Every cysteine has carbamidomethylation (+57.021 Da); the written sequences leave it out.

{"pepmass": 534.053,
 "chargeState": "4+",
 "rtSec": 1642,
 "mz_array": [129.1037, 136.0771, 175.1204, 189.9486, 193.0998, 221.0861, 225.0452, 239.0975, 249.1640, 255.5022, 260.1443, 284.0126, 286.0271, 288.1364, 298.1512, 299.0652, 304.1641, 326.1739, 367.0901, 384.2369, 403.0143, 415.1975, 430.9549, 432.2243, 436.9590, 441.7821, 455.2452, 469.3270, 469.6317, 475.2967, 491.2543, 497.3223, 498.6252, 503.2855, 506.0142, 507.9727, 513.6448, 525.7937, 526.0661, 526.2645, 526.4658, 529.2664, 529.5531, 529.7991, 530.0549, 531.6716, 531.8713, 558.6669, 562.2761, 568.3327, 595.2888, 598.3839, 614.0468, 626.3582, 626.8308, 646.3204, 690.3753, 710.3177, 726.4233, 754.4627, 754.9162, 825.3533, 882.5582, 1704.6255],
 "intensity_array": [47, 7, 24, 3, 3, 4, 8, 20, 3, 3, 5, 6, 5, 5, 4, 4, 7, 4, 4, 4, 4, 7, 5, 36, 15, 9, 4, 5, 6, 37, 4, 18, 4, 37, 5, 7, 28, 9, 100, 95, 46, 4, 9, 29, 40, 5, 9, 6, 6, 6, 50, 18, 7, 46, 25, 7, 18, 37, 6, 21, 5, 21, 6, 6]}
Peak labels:
m/z 595.2888: y4
m/z 626.3582: b5
m/z 530.0549: precursor-NH3^4+ isotope
m/z 475.2967: b12^3+
m/z 503.2855: y12^3+
m/z 710.3177: y5
m/z 432.2243: y3
m/z 529.7991: precursor-NH3^4+
m/z 513.6448: b13^3+
m/z 175.1204: y1
m/z 754.4627: b6
m/z 825.3533: y6
m/z 497.3223: b4
m/z 598.3839: b10^2+
m/z 690.3753: y11^2+
m/z 436.9590: b11^3+
m/z 441.7821: b7^2+
m/z 529.5531: precursor-H2O^4+
m/z 136.0771: immonium Y
m/z 304.1641: y2
m/z 415.1975: y3-NH3
m/z 882.5582: b7
m/z 562.2761: y9^2+
m/z 469.3270: a4
m/z 298.1512: y4^2+
m/z 384.2369: b3
m/z 249.1640: b4^2+
Sequence: LRNLEKKKGKLDDYQER [0.99]
Mods: none
Chemical formula: C92H157N29O29
Calculated monoisotopic mass: 2132.1702 Da
Backbone bonds with an ion: 13 of 16
Organism: Homo sapiens
Neutral mass: 2132.183 Da

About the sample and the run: The sample is from Homo sapiens. Digestion: trypsin. Fragmentation type: HCD.